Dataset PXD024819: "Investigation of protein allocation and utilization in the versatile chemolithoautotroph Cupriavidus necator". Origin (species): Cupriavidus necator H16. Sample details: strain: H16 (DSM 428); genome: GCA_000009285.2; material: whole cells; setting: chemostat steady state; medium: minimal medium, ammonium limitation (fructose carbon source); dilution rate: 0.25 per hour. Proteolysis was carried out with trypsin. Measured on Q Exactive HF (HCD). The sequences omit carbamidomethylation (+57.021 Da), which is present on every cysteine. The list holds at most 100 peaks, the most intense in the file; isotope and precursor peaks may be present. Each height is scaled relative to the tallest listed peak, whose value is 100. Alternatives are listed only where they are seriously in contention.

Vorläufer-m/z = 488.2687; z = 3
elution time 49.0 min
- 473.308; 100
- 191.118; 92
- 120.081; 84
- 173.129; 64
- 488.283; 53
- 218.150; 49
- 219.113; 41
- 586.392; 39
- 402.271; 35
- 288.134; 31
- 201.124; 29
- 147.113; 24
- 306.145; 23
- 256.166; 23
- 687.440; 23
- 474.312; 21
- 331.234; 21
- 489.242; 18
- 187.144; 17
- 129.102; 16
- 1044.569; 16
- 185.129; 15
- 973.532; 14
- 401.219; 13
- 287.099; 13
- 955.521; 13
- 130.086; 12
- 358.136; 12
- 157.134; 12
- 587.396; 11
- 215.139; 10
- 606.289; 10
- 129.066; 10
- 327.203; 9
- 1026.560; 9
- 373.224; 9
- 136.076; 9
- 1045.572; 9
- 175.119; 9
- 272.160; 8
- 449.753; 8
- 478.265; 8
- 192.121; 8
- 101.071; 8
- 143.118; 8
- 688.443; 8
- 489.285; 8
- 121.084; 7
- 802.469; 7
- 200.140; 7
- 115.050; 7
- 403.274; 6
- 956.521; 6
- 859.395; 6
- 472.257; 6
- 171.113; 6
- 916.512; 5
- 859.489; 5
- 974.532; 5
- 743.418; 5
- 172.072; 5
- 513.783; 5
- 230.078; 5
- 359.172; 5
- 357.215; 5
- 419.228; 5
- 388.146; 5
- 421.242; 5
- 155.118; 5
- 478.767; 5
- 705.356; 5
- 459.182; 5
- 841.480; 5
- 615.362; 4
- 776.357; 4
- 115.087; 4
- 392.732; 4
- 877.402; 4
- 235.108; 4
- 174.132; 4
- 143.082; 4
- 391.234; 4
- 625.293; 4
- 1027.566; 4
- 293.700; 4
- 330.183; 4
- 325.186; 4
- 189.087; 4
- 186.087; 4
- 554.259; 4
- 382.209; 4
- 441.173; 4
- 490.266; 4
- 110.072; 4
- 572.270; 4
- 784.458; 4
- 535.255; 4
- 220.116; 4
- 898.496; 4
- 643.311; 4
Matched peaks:
- y1, 147.113
- y2, 218.150
- y3, 331.234
- y4, 402.271
- y5, 473.308
- y6, 586.392
- y6++, 293.700
- y7, 687.440
- y8, 802.469
- y9, 859.489
- y10, 916.512
- y11, 973.532
- y12, 1044.569
- b2, 219.113
- b3, 306.145
- b4, 419.228
- b5, 490.266
- b9, 776.357
- b10, 877.402
- y1-H2O, 129.102
- y1-NH3, 130.086
- y2-H2O, 200.140
- y2-NH3, 201.124
- y8-H2O, 784.458
- y8-H2O++, 392.732
- y9-H2O, 841.480
- y9-H2O++, 421.242
- y10-H2O, 898.496
- y10-H2O++, 449.753
- y11-H2O, 955.521
- y11-H2O++, 478.265
- y12-H2O, 1026.560
- y12-H2O++, 513.783
- b3-H2O, 288.134
- b4-H2O, 401.219
- b5-H2O, 472.257
- b10-H2O, 859.395
- a2, 191.118
- a4, 391.234
- internal AG-CO, 101.071
- internal GG, 115.050
- internal AA-CO, 115.087
- internal AG, 129.066
- internal AA, 143.082
- internal IA-CO, 157.134
- internal GGG, 172.072
- internal IA, 185.129
- internal AGG, 186.087
- internal TL-CO, 187.144
- internal TL, 215.139
- internal GGD, 230.078
- internal FS, 235.108
- internal LAA, 256.166
- internal SIA, 272.160
- internal GGGD, 287.099
- internal AAIA, 327.203
- internal TLAA, 357.215
- imm F, 120.081
- imm F isotope, 121.084
- a2 isotope, 192.121
- b2 isotope, 220.116
- y4 isotope, 403.274
- y5 isotope, 474.312
- y11-H2O++ isotope, 478.767
- y6 isotope, 587.396
- y7 isotope, 688.443
- y11-H2O isotope, 956.521
- y11 isotope, 974.532
- y12-H2O isotope, 1027.566
- y12 isotope, 1045.572
Call: AFSIAGGGDTLAAIAK
Match confidence: high, 99%
Mods: none; Elemental formula: C65H107N17O21; Calculated mass: 1461.7827 Da; Mass error: +1.0 ppm; Share of listed intensity explained: 79%; Bond coverage: 14 of 15; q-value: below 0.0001; Order not fixed by the main ion series: A1-F2